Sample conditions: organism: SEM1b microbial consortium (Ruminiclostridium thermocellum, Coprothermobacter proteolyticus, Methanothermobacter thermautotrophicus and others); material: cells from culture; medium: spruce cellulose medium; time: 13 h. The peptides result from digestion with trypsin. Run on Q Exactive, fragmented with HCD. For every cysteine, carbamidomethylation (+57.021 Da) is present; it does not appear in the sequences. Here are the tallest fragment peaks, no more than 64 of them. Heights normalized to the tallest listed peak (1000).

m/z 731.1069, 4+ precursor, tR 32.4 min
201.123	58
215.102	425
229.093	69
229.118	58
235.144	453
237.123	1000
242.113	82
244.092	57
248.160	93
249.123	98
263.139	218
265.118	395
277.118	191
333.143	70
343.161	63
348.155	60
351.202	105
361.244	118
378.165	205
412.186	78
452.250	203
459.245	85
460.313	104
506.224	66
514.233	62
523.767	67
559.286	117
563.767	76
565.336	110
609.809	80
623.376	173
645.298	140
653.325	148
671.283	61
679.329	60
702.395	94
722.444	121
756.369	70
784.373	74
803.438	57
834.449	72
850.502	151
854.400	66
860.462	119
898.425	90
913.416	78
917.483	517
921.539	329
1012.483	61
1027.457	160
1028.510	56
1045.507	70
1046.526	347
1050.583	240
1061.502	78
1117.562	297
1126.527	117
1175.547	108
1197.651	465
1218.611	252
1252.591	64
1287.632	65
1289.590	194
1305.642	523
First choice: DVYVENIHSFANNISTAEGGTHLTGFK
ID confidence: almost certain, 99%
PTMs: none; Theoretical neutral mass: 2920.3992 Da; Error: -0.2 ppm; Share of listed intensity explained: 39%; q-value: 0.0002; Protein match: DNA gyrase subunit B (gyrB, A3DHZ9); Position in protein: 266-292
Identified fragments: 215.102 = b2; 244.092 = internal EGG; 343.161 = internal VEN; 351.202 = y3; 378.165 = b3; 452.250 = y4; 459.245 = y9++; 506.224 = internal YVEN; 523.767 = y10++; 559.286 = y11++; 565.336 = y5; 609.809 = y12++; 653.325 = y13++; 702.395 = y6; 803.438 = y7; 860.462 = y8; 917.483 = y9; 1028.510 = y10-H2O; 1046.526 = y10; 1117.562 = y11; 1218.611 = y12; 1287.632 = y13-H2O; 1305.642 = y13